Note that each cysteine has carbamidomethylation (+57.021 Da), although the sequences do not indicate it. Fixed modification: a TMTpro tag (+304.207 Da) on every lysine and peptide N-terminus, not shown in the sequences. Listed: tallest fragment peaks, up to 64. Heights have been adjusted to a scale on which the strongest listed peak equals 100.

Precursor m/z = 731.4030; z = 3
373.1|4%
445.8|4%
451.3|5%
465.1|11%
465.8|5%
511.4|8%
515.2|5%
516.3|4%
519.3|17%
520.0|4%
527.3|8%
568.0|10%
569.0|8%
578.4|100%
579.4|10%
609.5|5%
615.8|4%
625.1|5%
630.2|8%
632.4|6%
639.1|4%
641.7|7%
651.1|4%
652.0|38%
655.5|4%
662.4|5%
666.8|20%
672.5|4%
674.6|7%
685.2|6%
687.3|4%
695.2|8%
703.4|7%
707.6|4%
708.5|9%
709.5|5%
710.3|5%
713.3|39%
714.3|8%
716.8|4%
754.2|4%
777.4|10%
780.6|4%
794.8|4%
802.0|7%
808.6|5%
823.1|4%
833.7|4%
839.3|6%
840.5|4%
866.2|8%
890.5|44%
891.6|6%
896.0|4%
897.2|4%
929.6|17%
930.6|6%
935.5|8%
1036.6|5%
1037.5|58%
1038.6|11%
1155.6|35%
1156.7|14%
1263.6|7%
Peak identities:
465.1  y8^2
519.3  b6^2
568.0  b7^2
578.4  y10^2
632.4  b8^2
652.0  y11^2
708.5  y12^2
777.4  b4
890.5  b5
891.6  b5 iso1
896.0  b13^2
929.6  y8
930.6  y8 iso1
1037.5  b6
1038.6  b6 iso1
1155.6  y10
1156.7  y10 iso1
Likeliest peptide: EDLDIFPEPVAFLNLR (high)
Mods: only the fixed ones; Calculated mass: 2191.1850 Da; Share of listed intensity explained: 56%; Species: Homo sapiens; Observed mass: 2191.187 Da; Stretches of unproven order: E1-D4, P9-L13, N14-R16

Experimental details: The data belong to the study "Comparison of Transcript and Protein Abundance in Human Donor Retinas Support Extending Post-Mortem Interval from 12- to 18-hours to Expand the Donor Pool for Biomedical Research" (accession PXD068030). Origin (species): Homo sapiens. Sample details: material: retina (macular punch inferior to fovea); mixed in multiplex: post-mortem interval 12 h and 18 h, 7 donors; fraction: high pH fraction 28% acetonitrile. Peptides were produced with trypsin as the protease. Spectra from Orbitrap Eclipse, fragmentation method CID. Fragment masses are of low resolution, good to about 0.5 m/z.